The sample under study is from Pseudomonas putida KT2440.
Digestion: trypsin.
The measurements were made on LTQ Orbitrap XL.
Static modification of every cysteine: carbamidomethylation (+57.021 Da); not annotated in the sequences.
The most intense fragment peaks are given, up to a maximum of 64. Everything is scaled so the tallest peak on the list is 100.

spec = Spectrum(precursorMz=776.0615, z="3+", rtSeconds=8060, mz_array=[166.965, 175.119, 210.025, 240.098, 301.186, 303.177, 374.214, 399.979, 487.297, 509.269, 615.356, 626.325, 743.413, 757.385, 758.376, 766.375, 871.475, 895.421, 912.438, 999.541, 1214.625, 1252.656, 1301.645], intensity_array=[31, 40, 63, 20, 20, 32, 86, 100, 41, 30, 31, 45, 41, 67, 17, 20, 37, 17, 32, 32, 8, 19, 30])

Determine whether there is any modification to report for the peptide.
No modification to report.

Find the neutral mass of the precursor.
It comes to 2325.163 Da, via (m/z − 1.00728) × 3.

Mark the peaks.
  175.119 y1
  303.177 y2
  374.214 y3
  487.297 y4
  615.356 y5
  743.413 y6
  871.475 y7
  999.541 y8
  1214.625 y10
  1301.645 y11
  912.438 b8
  509.269 b5-NH3
  766.375 b7-NH3
  895.421 b8-NH3

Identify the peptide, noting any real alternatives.
QLANVEQEISSQQQQQLAQR
Match probability: 0.99
Other candidates: n/a